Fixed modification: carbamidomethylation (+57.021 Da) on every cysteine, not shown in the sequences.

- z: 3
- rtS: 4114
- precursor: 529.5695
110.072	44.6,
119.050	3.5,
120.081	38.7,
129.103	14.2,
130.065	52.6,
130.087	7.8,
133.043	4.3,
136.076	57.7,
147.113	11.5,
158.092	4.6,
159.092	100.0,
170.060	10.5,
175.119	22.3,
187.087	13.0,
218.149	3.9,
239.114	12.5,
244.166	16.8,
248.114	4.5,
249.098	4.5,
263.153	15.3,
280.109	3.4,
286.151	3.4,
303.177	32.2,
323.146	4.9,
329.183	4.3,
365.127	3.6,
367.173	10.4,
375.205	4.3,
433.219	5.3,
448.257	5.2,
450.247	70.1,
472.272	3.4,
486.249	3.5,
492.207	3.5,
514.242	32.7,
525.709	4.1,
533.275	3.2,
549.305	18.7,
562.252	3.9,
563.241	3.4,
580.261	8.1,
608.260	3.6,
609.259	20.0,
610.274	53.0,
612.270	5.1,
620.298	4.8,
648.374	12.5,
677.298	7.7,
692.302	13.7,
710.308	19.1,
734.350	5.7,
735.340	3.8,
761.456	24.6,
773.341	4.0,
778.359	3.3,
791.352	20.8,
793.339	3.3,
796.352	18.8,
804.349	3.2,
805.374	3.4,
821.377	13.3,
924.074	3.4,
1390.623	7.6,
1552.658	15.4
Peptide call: HTQFYNWCFGAR (confident, 99%)
Modified residues: only the fixed ones | Chemical formula: C73H95N21O18S | Monoisotopic mass: 1585.6885 Da | Precursor error: -1.1 ppm | Share of listed intensity explained: 58% | Cleavages seen: 9 of 11 | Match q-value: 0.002 | Protein match: Male fertility factor kl3 (kl-3, A8Y5B7) | Protein's organism: Drosophila melanogaster | Observed mass: 1585.687 Da
Peak annotations:
  159.092 imm. W
  450.247 y4
  136.076 imm. Y
  610.274 y5
  110.072 imm. H
  120.081 imm. F
  514.242 b4
  303.177 y3
  175.119 y1
  791.352 b6
  796.352 y6
  239.114 b2
  367.173 b3
  677.298 b5
  433.219 y4-NH3
  158.092 y1-NH3
  133.043 imm. C(cam)
  773.341 b6-H2O
  365.127 int(CFG)
  486.249 a4
  286.151 y3-NH3

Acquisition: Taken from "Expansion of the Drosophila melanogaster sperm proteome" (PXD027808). The sample material stems from Drosophila melanogaster. Sperm in LDS buffer with reducing agent, 1D SDS-PAGE, in-gel trypsin digestion; nano C18 EASY-spray column, 120 min acetonitrile gradient; Q Exactive, data-dependent Top 20 MS/MS. Sample details: strain: w1118; material: sperm from seminal vesicles; time: 7 days old; medium: cornmeal medium. Proteins were proteolysed with trypsin. What were the spectra measured on? Q Exactive.